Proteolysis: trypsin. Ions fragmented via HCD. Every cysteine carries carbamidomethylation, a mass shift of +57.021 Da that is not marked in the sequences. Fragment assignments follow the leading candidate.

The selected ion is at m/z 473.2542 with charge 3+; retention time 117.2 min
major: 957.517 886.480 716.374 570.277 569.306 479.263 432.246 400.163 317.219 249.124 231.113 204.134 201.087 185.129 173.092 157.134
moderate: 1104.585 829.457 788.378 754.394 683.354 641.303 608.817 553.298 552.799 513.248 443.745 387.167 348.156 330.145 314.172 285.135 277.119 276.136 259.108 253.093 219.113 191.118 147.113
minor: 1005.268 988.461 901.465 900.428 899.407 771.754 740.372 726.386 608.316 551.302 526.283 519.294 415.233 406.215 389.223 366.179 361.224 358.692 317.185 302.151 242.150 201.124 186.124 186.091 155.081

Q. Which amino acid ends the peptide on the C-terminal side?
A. Lysine (K)

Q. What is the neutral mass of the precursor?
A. 1416.741 Da, the result of (m/z minus 1.00728) times 3.

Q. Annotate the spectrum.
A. 147.113 y1 +K, 204.134 y2 +G, 317.219 y3 +I, 432.246 y4 +D, 569.306 y5 +H, 716.374 y6 +F, 358.692 y6^2, 829.457 y7 +L, 415.233 y7^2, 886.480 y8 +G, 443.745 y8^2, 957.517 y9 +A, 479.263 y9^2, 1104.585 y10 +F, 552.799 y10^2, 185.129 b2 +LA, 314.172 b3 +E, 186.124 y2-H2O, 608.316 y11-H2O^2, 157.134 a2, 173.092 AE-CO internal, 191.118 FA-CO internal, 201.087 AE internal, 219.113 FA internal, 242.150 AGL internal, 249.124 EF-CO internal, 253.093 HD internal, 259.108 EF-H2O internal, 276.136 FAG internal, 277.119 EF internal, 285.135 FH internal, 330.145 AEF-H2O internal, 348.156 AEF internal, 366.179 HDI internal, 400.163 FHD internal, 513.248 LFHD internal, 553.298 y10^2+i

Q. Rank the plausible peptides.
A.
1. LAEFAGLFHDIGK (prob. 0.99)

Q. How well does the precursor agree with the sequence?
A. The expected m/z is 473.2540, making the error +0.4 ppm.

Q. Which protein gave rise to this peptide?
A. Integral HD domain-containing protein (B9G79_07115, A0A1Z3N7E1, Bdellovibrio bacteriovorus), residues 57 to 69.